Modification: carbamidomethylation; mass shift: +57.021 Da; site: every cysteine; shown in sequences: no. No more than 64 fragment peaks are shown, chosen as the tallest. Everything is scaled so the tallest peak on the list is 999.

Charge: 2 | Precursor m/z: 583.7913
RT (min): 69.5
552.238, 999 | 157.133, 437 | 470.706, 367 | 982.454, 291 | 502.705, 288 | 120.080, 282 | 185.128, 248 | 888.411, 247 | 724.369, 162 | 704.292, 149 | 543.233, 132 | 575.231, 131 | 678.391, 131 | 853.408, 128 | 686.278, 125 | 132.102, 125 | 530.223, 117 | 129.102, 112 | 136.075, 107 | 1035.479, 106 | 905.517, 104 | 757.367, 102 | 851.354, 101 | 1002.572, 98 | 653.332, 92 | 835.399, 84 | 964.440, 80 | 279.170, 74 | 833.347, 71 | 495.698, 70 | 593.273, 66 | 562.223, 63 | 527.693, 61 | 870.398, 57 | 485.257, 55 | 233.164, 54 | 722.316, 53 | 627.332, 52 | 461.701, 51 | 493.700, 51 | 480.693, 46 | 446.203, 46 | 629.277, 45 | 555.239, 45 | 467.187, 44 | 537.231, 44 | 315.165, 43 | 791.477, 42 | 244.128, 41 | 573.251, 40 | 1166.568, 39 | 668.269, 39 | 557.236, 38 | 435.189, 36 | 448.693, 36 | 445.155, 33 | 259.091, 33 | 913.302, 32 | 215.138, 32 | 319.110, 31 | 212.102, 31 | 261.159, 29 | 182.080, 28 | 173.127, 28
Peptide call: ALEEADKMFL - 99%
Monoisotopic mass: 1165.5689 Da
Matched intensity: 39%
Bonds covered: 8 of 9
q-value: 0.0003
From protein: EP300-interacting inhibitor of differentiation 1 (EID1, Q9Y6B2)
Neutral mass: 1165.568 Da
Order taken from the database: A1-L2
Peaks accounted for:
a2 157.133
y8 982.454
immonium F 120.080
b2 185.128
b8 888.411
y6 724.369
y7 853.408
y1 132.102
b9 1035.479
b7 757.367
y5 653.332
y7-H2O 835.399
y8-H2O 964.440
y2 279.170
b8-H2O 870.398
internal ADKM 446.203
b6 629.277
internal ADK 315.165
prec 1166.568
internal EEAD 445.155
y2-H2O 261.159
Apparently also in the isolation window: YPNIGGIIRY, charge 2, m/z 583.32; its peaks: y1 182.080, y6 678.391, y7 791.477, y8 905.517, y9 1002.572

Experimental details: Sample conditions: organism: Homo sapiens infected with Mycobacterium bovis BCG; strain: THP-1; material: macrophage-like cells (PMA-differentiated); treatment: infection with BCG-GFP; extract: HLA class I-bound peptides (W6/32 immunoprecipitation); fraction: pooled odd HPLC fractions. Note that the peptides were measured with no protease digestion. Instrument of acquisition: Orbitrap Fusion Lumos.